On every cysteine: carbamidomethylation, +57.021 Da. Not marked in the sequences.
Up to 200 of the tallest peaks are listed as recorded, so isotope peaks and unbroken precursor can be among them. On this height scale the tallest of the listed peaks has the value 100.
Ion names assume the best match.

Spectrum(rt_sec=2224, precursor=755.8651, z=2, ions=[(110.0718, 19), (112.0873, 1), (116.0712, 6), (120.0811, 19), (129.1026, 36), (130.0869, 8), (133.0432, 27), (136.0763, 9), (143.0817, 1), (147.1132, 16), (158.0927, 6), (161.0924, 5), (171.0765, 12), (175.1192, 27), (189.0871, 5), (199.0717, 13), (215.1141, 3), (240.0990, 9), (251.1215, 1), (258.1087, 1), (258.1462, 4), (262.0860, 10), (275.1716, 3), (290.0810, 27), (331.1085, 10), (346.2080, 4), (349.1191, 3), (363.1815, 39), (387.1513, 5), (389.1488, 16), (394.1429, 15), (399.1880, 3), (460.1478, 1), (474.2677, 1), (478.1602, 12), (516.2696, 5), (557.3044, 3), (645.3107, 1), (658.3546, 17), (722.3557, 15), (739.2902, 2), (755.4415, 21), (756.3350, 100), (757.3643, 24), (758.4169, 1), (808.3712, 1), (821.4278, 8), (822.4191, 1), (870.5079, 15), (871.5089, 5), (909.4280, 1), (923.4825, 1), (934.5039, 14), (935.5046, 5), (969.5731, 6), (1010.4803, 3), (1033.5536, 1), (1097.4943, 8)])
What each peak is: y1 +K at 147.1132 | y2 +Q at 275.1716 | y3 +A at 346.2080 | y4 +Q at 474.2677 | y6 +TM[Oxidation] at 722.3557 | y7 +V at 821.4278 | y8 +L at 934.5039 | b2 +ST at 189.0871 | b3 +C at 349.1191 | b4 +E at 478.1602 | y1-18 at 129.1026 | y1-17 at 130.0869 | y2-17 at 258.1462 | y5-64 at 557.3044 | y6-64 at 658.3546 | y8-64 at 870.5079 | y9-64 at 969.5731 | b2-18 at 171.0765 | b3-18 at 331.1085 | b4-18 at 460.1478 | a2 at 161.0924 | internal-CEV at 389.1488 | Imm-C(cam) at 133.0432 | y8-64 iso1 at 871.5089 | y8 iso1 at 935.5046
Interpretation: STCEVLVTM[Oxidation]QAQK (prob. 0.99)
PTMs: oxidation on M9; Chemical formula: C61H107N17O23S2; Monoisotopic mass: 1509.7167 Da; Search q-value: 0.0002; Precursor neutral mass: 1509.716 Da

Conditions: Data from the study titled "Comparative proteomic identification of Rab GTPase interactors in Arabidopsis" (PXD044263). Taxonomy: Arabidopsis thaliana. Sample conditions: strain: Col-0; material: roots; treatment: naphthyl acetic acid; dose: 5 µM; time: 3 days after treatment (17 days growth); medium: 0.3x Murashige and Skoog, 1% sucrose, liquid; extract: anti-GFP co-immunoprecipitation of crosslinked microsomes. The peptides come from proteins digested with trypsin. Analysis was carried out on Q Exactive.